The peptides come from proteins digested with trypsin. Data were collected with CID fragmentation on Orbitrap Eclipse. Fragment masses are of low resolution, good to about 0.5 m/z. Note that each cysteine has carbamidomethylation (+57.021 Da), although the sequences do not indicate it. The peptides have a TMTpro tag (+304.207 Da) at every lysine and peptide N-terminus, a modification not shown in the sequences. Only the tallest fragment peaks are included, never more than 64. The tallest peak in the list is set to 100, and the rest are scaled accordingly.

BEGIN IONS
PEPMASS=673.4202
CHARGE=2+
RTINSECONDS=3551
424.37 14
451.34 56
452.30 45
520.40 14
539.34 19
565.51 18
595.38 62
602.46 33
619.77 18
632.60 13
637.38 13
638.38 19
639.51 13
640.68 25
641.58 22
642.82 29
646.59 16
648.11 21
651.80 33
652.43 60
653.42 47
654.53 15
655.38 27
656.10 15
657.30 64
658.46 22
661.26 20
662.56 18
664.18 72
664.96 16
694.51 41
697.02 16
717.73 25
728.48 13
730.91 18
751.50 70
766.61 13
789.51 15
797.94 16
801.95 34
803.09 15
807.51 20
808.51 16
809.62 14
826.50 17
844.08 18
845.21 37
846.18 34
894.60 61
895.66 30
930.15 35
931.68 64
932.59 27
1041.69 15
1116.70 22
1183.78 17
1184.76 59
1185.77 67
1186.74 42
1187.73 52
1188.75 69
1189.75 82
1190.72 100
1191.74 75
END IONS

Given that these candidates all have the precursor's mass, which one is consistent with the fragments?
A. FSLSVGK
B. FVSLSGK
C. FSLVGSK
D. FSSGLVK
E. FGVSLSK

C, namely FSLVGSK.

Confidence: 0.99
Ion assignments: 424.37 (a1), 451.34 (y1), 520.40 (y2-H2O), 539.34 (b2), 595.38 (y3), 652.43 (b3), 664.18 (precursor-H2O^2), 694.51 (y4), 751.50 (b4), 789.51 (y5-H2O), 807.51 (y5), 894.60 (y6), 895.66 (y6 13C)